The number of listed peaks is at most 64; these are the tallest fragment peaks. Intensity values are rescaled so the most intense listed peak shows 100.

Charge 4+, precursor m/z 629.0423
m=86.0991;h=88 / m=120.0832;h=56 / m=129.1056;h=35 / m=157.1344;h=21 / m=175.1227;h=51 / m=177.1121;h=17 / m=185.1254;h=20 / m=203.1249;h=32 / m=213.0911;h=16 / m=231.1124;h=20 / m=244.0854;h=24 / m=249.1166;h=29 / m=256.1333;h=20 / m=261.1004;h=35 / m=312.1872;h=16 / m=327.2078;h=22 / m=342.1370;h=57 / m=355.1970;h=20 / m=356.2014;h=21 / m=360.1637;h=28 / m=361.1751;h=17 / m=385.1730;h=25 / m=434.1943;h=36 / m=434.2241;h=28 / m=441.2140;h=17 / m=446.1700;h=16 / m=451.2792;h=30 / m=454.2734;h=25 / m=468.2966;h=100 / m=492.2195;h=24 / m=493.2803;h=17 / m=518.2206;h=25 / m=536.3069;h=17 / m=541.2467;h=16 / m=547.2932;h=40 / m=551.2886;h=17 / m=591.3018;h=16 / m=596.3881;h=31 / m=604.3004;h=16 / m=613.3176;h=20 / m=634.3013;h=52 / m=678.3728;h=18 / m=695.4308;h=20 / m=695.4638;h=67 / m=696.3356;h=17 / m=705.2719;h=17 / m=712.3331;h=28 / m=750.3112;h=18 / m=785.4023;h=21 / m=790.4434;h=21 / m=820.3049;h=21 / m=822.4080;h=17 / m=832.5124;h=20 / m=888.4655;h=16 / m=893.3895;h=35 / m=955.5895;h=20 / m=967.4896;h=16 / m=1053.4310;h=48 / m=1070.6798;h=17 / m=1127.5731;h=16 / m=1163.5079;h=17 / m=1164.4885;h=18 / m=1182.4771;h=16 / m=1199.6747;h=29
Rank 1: VMEMFQPSAVVLQC[Carbamidomethyl]GSDSLSGDR (0.90)
Modifications: carbamidomethylation on C14
Elemental formula: C104H169N29O37S3
Calculated mass: 2512.1396 Da
Mass error: +0.2 ppm
Protein: Histone deacetylase 1 (HDAC1, Q13547)
Protein positions: 248-270
Taxon: Homo sapiens
Precursor neutral mass: 2512.140 Da
Residues whose order the peaks leave open: V1-M2, M4-Q13, G15-S18, S20-R23
Assignments:
m/z 86.0991: immonium L/I
m/z 120.0832: immonium F
m/z 203.1249: a2+
m/z 231.1124: b2+
m/z 355.1970: PSAV internal
m/z 360.1637: b3+
m/z 434.1943: y4+
m/z 518.2206: y10-H2O++
m/z 547.2932: y5+
m/z 893.3895: y9+
m/z 1053.4310: y10+

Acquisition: Sample: Homo sapiens. The sample: material: induced pluripotent stem cells; strain: 32R1-P32. Proteolysis was carried out with trypsin. Mass spectrometer: TripleTOF 5600.